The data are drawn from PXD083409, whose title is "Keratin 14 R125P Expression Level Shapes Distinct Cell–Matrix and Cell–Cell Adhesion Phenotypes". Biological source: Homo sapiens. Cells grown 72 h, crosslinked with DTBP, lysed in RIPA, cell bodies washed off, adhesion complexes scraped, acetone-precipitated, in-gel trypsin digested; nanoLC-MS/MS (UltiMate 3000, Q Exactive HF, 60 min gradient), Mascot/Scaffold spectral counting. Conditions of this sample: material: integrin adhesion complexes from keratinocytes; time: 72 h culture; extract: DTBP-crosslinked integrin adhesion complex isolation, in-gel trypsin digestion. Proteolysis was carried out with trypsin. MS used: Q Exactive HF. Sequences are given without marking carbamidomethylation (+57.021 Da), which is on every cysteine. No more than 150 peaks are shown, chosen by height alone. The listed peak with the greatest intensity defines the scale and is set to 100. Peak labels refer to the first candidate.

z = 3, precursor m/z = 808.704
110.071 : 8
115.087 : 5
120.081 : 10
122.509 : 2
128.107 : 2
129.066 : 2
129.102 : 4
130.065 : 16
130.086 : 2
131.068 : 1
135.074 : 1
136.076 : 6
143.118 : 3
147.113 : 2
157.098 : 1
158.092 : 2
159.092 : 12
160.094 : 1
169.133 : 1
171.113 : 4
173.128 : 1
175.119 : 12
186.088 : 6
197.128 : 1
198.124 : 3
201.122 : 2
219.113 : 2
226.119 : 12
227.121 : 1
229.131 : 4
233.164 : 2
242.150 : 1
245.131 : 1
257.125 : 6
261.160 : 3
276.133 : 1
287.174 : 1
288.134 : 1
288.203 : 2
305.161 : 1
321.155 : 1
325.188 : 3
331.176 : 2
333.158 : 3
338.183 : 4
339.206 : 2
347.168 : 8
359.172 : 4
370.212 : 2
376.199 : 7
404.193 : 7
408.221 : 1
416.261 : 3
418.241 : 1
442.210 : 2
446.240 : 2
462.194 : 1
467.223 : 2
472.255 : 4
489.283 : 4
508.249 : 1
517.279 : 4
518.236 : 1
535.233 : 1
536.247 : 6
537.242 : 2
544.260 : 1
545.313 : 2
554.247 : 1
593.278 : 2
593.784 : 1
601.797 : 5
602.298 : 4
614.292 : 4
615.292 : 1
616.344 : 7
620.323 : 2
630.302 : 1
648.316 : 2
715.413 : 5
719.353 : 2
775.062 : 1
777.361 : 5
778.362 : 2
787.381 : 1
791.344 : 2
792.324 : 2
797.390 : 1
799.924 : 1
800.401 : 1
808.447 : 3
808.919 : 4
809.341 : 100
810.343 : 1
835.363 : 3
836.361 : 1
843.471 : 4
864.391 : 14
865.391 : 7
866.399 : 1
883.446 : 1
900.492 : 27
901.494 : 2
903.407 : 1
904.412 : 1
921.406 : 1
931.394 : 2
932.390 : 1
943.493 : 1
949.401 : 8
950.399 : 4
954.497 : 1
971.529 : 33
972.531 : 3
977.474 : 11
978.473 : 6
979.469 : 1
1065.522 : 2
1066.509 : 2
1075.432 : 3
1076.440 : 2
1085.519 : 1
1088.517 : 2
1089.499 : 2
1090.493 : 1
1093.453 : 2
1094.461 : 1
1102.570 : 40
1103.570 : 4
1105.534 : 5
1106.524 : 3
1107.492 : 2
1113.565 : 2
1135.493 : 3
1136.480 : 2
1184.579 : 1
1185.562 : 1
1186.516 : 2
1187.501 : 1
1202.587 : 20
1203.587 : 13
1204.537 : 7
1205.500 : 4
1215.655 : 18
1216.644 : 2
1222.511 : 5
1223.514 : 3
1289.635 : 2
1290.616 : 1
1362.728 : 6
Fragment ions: 1202.587 [y9], 864.391 [y6], 1203.587 [y9 M+1], 159.092 [imm. W], 175.119 [y1], 977.474 [y7], 120.081 [imm. F], 110.071 [imm. H], 865.391 [y6 M+1], 978.473 [y7 M+1], 136.076 [imm. Y], 601.797 [y9++], 1105.534 [y8], 777.361 [y5], 338.183 [y2], 602.298 [y9++ M+1], 129.102 [a1], 614.292 [y4], 1205.500 [b10-NH3], 1135.493 [b9], 835.363 [b7], 778.362 [y5 M+1], 593.278 [y9-NH3++], 339.206 [int. PQL], 1107.492 [a9], 158.092 [y1-NH3], 467.223 [y3], 537.242 [b4], 1185.562 [y9-NH3], 593.784 [y9-NH3++ M+1], 160.094 [imm. W M+1], 544.260 [y8-H2O++], 615.292 [y4 M+1], 836.361 [b7 M+1], 866.399 [y6 M+2], 157.098 [b1], 979.469 [y7 M+2], 1184.579 [y9-H2O], 321.155 [y2-NH3]
Proposed sequence: [Carbamyl]-LNEHPSNNWSPQLSYFEYR (confidence 0.80)